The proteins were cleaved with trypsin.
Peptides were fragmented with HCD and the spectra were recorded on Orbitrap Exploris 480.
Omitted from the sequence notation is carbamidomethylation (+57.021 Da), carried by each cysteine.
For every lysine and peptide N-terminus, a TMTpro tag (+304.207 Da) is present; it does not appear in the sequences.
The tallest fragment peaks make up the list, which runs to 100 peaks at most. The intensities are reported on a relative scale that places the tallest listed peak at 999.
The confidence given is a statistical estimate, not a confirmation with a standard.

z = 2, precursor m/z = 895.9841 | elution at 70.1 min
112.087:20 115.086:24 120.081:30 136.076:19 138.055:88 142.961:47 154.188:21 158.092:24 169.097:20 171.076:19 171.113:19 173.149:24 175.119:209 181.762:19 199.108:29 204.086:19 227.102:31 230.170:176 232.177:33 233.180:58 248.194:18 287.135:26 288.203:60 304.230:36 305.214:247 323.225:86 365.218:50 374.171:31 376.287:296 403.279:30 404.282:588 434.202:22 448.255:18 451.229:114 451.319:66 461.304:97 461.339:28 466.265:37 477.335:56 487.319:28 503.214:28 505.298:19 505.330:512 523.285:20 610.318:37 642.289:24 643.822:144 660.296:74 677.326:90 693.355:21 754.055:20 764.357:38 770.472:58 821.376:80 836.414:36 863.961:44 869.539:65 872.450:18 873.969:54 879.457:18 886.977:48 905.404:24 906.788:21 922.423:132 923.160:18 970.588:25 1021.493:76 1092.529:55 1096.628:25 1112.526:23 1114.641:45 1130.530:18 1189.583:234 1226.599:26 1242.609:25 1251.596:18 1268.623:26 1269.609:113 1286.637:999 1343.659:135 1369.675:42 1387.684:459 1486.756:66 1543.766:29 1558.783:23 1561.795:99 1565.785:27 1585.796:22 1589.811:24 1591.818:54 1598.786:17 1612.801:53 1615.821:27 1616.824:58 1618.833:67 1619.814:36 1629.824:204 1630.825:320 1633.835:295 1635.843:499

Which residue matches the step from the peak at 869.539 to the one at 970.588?
Here the gap is 101.049, a match for threonine (T) with its residue mass of 101.048.

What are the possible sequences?
VTPPAVTGSPEFER (99%)

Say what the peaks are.
y12	1286.637
b1	404.282
b2	505.330
y13	1387.684
a1	376.287
whole tag	305.214
y11	1189.583
y1	175.119
y12++	643.822
y8	922.423
y3	451.229
y12-NH3	1269.609
y5	677.326
y7	821.376
y9	1021.493
y5-NH3	660.296
b6	869.539
b5	770.472
a2	477.335
y10	1092.529
int. PPAV	365.218
p-H2O++	886.977
b9	1114.641
y13-H2O	1369.675
y6	764.357
int. PPAVT	466.265
int. PE	227.102
int. PEF	374.171
Imm-F	120.081
int. TP	199.108
int. PEFE	503.214
b2-H2O	487.319
y2-NH3	287.135
y12-H2O	1268.623
b9-H2O	1096.628
b7	970.588
y1-NH3	158.092
y8-NH3	905.404
y3-NH3	434.202
Imm-R-NH3	112.087
int. PPAVTG	523.285
int. PA	169.097
int. AV	171.113

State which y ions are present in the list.
y1, y3, y5, y6, y7, y8, y9, y10, y11, y12 and y13.